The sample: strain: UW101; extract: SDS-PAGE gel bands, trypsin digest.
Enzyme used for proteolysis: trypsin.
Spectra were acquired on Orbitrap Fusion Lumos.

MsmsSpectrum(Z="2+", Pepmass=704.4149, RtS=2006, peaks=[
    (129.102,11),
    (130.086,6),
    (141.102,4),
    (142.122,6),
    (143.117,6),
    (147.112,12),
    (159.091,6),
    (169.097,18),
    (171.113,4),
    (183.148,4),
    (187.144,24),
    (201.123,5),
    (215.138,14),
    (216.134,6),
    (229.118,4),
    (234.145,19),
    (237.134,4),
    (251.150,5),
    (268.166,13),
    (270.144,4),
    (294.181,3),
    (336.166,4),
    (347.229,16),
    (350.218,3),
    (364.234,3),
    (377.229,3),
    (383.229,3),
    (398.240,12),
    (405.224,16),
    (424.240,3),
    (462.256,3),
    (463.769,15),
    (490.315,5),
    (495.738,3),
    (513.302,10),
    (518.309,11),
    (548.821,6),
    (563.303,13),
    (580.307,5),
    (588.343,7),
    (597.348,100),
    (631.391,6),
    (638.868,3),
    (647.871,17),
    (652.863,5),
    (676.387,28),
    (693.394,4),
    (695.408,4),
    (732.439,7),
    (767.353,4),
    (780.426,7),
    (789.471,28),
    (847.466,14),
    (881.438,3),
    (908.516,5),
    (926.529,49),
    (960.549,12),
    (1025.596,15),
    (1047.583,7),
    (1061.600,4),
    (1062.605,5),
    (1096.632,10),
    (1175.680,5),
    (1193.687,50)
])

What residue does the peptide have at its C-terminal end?
The residue is lysine (K).

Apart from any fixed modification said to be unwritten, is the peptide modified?
No reportable modification.

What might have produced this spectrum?
ITPAVHIITDLSK (99%)

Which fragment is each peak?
[(129.10, "y1-H2O"), (130.09, "y1-NH3"), (141.10, "PA-CO internal"), (143.12, "AV-CO internal"), (147.11, "y1"), (169.10, "PA internal"), (171.11, "AV internal"), (187.14, "a2"), (201.12, "LS internal"), (215.14, "b2"), (216.13, "y2-H2O"), (229.12, "DL internal"), (234.15, "y2"), (237.13, "VH internal"), (251.15, "HI internal"), (268.17, "PAV internal"), (270.14, "TPA internal"), (294.18, "b3-H2O"), (347.23, "y3"), (350.22, "VHI internal"), (364.23, "HII internal"), (383.23, "b4"), (405.22, "PAVH internal"), (462.26, "y4"), (463.77, "y8²⁺"), (513.30, "y9²⁺"), (518.31, "PAVHI internal"), (548.82, "y10²⁺"), (563.30, "y5"), (588.34, "y11-H2O²⁺"), (597.35, "y11²⁺"), (631.39, "PAVHII internal"), (638.87, "y12-H2O²⁺"), (647.87, "y12²⁺"), (676.39, "y6"), (695.41, "precursor-H2O²⁺"), (732.44, "b7"), (789.47, "y7"), (908.52, "y8-H2O"), (926.53, "y8"), (1025.60, "y9"), (1061.60, "b10"), (1062.61, "b10+i"), (1096.63, "y10"), (1175.68, "y11-H2O"), (1193.69, "y11")]